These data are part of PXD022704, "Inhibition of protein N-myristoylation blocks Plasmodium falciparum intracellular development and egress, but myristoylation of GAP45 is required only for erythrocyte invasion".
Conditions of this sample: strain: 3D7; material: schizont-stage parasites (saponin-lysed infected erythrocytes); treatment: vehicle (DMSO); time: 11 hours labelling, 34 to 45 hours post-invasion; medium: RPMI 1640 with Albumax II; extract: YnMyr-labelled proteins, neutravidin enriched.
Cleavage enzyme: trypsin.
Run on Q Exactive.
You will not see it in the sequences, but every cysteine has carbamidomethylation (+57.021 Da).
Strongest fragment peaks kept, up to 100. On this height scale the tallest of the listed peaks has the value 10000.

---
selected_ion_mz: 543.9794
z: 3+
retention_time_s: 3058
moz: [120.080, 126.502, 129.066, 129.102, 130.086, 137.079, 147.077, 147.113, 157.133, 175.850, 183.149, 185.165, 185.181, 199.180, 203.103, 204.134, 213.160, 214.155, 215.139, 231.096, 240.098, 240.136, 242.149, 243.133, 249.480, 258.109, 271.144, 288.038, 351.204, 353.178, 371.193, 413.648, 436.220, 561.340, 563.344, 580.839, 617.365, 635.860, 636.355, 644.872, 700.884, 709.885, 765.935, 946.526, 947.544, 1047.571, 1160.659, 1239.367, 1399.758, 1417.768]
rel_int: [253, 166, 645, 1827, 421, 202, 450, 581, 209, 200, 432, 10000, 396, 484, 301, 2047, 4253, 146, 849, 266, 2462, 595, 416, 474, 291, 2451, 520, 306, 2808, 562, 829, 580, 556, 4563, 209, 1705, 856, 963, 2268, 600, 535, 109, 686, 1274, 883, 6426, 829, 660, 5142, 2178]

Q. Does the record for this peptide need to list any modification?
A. No modifications to list.

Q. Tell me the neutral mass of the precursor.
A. The m/z less the proton mass (1.00728), all multiplied by 3, is 1628.916 Da.

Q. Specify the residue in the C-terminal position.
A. Lysine, i.e. K.

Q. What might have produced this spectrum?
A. VLEQLTEQKPIFGK
Confidence in the match: confident
Competing matches: none

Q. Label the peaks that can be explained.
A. y1+ at 147.113; y2+ at 204.134; y3+ at 351.204; y5+ at 561.340; y8+ at 946.526; y9+ at 1047.571; y10+ at 1160.659; y10++ at 580.839; y11++ at 644.872; y12+ at 1417.768; y13++ at 765.935; b2+ at 213.160; y1-H2O+ at 129.102; y1-NH3+ at 130.086; y11-H2O++ at 635.860; y11-NH3++ at 636.355; y12-H2O+ at 1399.758; y12-NH3++ at 700.884; a2+ at 185.165; internal-TE-CO at 203.103; internal-QL-CO at 214.155; internal-LT at 215.139; internal-TE at 231.096; internal-EQ-H2O at 240.098; internal-QL at 242.149; internal-LE at 243.133; internal-EQ at 258.109; internal-LEQ at 371.193; imm(F) at 120.080

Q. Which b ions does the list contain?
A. b2.

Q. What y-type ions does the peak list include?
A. y1, y2, y3, y5, y8, y9, y10, y11, y12 and y13.

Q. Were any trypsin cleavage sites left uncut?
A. No.

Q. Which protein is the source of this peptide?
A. 60S ribosomal protein L11a, putative (PF3D7_0719600, Q8IBQ6), residues 36 to 49.